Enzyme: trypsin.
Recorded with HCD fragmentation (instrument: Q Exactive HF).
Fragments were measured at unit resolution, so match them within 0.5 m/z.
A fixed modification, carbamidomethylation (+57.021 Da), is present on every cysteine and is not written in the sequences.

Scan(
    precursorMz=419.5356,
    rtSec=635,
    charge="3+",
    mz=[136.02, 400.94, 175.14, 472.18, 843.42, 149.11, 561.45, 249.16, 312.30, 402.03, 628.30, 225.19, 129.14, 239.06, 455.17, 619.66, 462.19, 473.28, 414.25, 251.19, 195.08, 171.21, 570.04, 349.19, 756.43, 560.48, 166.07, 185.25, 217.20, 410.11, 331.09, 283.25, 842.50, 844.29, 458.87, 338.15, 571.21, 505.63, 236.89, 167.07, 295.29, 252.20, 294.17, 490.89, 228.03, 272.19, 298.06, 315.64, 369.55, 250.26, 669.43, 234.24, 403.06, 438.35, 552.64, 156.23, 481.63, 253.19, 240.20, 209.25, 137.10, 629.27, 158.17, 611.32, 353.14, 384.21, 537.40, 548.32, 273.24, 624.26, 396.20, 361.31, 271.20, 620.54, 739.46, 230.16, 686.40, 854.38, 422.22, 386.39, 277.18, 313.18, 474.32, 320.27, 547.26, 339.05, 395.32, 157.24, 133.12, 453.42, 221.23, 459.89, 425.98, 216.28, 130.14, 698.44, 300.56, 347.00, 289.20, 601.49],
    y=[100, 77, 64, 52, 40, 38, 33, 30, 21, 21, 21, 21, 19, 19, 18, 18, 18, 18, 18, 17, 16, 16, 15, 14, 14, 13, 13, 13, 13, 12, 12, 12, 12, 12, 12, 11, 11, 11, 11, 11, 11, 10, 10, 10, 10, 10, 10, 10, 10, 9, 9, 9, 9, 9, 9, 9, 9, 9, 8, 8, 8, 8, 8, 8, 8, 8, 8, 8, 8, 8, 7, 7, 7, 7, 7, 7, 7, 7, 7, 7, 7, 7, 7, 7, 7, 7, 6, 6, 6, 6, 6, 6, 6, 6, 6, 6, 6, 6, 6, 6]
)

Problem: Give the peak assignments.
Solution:
y1 +R: 175.14
y2 +H: 312.30
y3 +C: 472.18
y5 +GV: 628.30
y6 +Q: 756.43
y7 +S: 843.42
y7^2+: 422.22
y8^2+ +H: 490.89
y9^2+ +I: 547.26
b2 +YI: 277.18
b3 +H: 414.25
b4^2+ +S: 251.19
b6 +QG: 686.40
y2-H2O: 294.17
y3-NH3: 455.17
b3-H2O: 396.20
a2: 249.16
b5-H2O or y5-NH3: 611.32
imm. Y: 136.02
y7 M+1: 844.29

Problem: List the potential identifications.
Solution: YIHSQGVCHR
Posterior probability: 99%